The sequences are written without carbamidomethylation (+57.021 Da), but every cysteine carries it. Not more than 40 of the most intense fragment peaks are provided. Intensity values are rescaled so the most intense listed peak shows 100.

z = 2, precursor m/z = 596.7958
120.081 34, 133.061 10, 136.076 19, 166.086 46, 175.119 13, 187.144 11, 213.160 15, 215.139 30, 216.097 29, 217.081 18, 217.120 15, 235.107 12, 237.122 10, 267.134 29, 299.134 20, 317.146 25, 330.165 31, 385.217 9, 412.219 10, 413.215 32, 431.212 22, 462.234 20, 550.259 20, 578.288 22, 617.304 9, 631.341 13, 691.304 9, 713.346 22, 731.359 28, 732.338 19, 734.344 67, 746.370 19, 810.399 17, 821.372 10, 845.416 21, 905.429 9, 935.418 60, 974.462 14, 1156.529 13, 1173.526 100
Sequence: VSLESTNPAGAF 85%
Modified residues: none; Formula: C52H81N13O19; Theoretical neutral mass: 1191.5772 Da; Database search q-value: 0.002; Protein: Uncharacterized protein (APY09_02135, A0A0V8RYZ1); Protein's organism: Schaalia odontolytica; Neutral mass: 1191.577 Da; Order not fixed by the main ion series: V1-T6, P8-G10
Labelled peaks:
120.081 34 = imm. F, 133.061 10 = ?, 136.076 19 = ?, 166.086 46 = y1, 175.119 13 = ?, 187.144 11 = ?, 213.160 15 = ?, 215.139 30 = ?, 216.097 29 = ?, 217.081 18 = ?, 217.120 15 = ?, 235.107 12 = ?, 237.122 10 = y2, 267.134 29 = ?, 299.134 20 = ?, 317.146 25 = ?, 330.165 31 = ?, 385.217 9 = ?, 412.219 10 = ?, 413.215 32 = ?, 431.212 22 = ?, 462.234 20 = y5, 550.259 20 = ?, 578.288 22 = ?, 617.304 9 = b6, 631.341 13 = ?, 691.304 9 = ?, 713.346 22 = b7-18, 731.359 28 = b7, 732.338 19 = ?, 734.344 67 = ?, 746.370 19 = ?, 810.399 17 = b8-18, 821.372 10 = ?, 845.416 21 = ?, 905.429 9 = ?, 935.418 60 = ?, 974.462 14 = ?, 1156.529 13 = ?, 1173.526 100 = ?

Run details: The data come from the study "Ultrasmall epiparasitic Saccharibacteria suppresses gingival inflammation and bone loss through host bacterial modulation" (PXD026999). The sample derives from Schaalia odontolytica. Recorded for this sample: material: cell wall; medium: brain heart infusion (BHI) broth; time: 24 h growth; extract: mutanolysin-released cell wall proteins. The protease used was trypsin. Recorded on Orbitrap Fusion.